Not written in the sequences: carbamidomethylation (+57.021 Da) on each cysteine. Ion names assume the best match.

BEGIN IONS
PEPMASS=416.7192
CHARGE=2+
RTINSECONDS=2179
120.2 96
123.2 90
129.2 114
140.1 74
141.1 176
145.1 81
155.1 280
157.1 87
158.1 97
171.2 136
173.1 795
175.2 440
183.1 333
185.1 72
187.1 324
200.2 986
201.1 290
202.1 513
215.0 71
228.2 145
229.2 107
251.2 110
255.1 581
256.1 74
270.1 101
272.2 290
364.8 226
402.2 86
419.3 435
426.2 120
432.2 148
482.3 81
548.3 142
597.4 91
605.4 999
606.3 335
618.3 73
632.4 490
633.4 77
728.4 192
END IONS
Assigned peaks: y1 (175.2), y2 (272.2), y3 (419.3), y4 (548.3), y5 (605.4), b2 (228.2), y1-H2O (157.1), y1-NH3 (158.1), y3-NH3 (402.2), a2 (200.2), imm(F) (120.2), y5 M+1 (606.3)
Suggested sequence: NLGEFPR (confidence 0.99)
Mods: none; Elemental formula: C37H57N11O11; Error: -0.1 ppm; Matched intensity: 42%; Bond coverage: 5 of 6; Protein: Arginine--tRNA ligase (argS, Q9X5M0); Residues: 469-475; Precursor neutral mass: 831.424 Da

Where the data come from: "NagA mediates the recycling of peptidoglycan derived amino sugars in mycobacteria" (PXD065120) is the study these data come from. The material is from Mycolicibacterium smegmatis. Sample conditions: material: whole cells; medium: Middlebrook 7H9; time: mid-exponential phase (OD600 0.8); genotype: nagA deletion mutant. Digest: trypsin. Recorded on Orbitrap Fusion. Fragments were measured at unit resolution, so match them within 0.5 m/z.